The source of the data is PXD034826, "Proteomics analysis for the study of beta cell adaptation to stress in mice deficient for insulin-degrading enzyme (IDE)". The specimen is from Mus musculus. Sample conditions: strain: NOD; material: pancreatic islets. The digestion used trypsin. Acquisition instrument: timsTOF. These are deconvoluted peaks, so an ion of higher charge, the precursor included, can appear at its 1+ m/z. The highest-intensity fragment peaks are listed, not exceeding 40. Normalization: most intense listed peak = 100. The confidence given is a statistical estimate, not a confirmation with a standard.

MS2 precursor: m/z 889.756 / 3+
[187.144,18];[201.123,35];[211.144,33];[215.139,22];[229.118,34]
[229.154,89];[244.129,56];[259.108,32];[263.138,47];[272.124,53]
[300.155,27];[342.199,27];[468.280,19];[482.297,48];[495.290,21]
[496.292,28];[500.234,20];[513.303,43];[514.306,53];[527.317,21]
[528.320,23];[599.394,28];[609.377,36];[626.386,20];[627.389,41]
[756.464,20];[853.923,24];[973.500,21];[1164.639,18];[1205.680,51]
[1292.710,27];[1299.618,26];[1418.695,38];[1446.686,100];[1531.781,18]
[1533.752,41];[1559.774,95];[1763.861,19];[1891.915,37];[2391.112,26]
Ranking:
* SGAFGHLFRPDNFIFGQSGAGNNWA - 0.90
Mods: none
Calculated mass: 2666.2415 Da
Intensity explained: 26%
Cleavages seen: 7 of 24
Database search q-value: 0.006
Observed mass: 2666.246 Da
Termini: one end was not made by the enzyme
Order not fixed by the main ion series: S1-R9, P10-N12, S18-A25
Fragment assignments:
b13	1446.686
b14	1559.774
a13	1418.695
b17	1891.915
b12	1299.618
b15(2+)	853.923
b9	973.500
b16	1763.861
a14	1531.781